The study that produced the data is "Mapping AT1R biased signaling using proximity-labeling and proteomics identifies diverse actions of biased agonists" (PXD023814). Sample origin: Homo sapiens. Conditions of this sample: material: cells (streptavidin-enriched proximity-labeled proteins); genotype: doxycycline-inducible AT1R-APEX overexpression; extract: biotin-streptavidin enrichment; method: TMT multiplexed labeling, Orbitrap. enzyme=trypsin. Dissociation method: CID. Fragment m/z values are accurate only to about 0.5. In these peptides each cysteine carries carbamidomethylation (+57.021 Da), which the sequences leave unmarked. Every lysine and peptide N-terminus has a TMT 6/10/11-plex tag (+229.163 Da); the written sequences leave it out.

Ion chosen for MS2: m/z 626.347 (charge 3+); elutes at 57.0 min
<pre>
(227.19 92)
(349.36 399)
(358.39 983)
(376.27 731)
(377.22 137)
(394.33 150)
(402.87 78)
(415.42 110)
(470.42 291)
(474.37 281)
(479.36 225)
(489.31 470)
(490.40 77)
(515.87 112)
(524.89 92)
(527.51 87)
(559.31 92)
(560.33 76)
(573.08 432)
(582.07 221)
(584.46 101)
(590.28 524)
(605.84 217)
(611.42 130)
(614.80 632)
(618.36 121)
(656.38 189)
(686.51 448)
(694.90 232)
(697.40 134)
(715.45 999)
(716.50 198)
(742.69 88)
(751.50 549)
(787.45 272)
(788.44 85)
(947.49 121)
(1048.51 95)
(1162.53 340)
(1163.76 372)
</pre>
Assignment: LEALMCTNPEIK
Certainty: 99%
Chemical formula: C76[13C]8H143N17[15N]2O24S2
Monoisotopic mass: 1876.0204 Da
Bonds covered: 8 of 11
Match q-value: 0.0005
Protein match: Constitutive coactivator of peroxisome proliferator-activated receptor gamma (FAM120B, Q96EK7)
Position in protein: 542-553
Organism: Homo sapiens
Precursor neutral mass: 1876.019 Da
Explained peaks: 376.27 -> y1; 489.31 -> y2; 618.36 -> y3; 715.45 -> y4; 358.39 -> y4^2+; 415.42 -> y5^2+; 611.42 -> y8^2+; 656.38 -> b4; 787.45 -> b5; 394.33 -> b5^2+; 947.49 -> b6; 474.37 -> b6^2+; 1048.51 -> b7; 524.89 -> b7^2+; 1162.53 -> b8; 582.07 -> b8^2+; 751.50 -> b11^2+; 697.40 -> y4-18; 515.87 -> b7-18^2+; 573.08 -> b8-18^2+; 377.22 -> y1 M+1; 490.40 -> y2 M+1; 716.50 -> y4 M+1; 788.44 -> b5 M+1